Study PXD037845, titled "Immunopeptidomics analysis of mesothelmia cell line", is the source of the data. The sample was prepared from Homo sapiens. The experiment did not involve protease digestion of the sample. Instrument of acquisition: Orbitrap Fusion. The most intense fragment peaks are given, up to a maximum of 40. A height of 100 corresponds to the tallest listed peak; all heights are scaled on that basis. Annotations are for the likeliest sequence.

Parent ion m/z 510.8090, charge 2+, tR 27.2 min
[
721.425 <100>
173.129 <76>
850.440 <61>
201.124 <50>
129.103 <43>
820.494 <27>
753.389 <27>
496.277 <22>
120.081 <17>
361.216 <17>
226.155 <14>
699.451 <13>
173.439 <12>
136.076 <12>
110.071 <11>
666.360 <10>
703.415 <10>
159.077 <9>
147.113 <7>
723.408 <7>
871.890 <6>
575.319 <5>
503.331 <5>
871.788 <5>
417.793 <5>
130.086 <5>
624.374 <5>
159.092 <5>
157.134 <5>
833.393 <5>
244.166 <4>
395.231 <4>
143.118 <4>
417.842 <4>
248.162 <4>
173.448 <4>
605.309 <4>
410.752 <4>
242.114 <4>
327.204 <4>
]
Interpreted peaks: y1 = 147.113; y2 = 248.162; y3 = 395.231; y4 = 496.277; y5 = 624.374; y6 = 721.425; y6^2 = 361.216; y7 = 820.494; y7^2 = 410.752; b2 = 201.124; y1-18 = 129.103; y1-17 = 130.086; y6-18 = 703.415; a2 = 173.129; internal-PK = 226.155; internal-PKT = 327.204; internal-PKTFT = 575.319; imm(F) = 120.081
Possible peptides:
- TVVPKTFTK (0.99)
PTMs: none | Calculated mass: 1019.6015 Da | Share of listed intensity explained: 65% | Protein match: Zinc finger protein 7 (ZNF7, P17097) | Protein's organism: Homo sapiens | Order taken from the database: T1-V2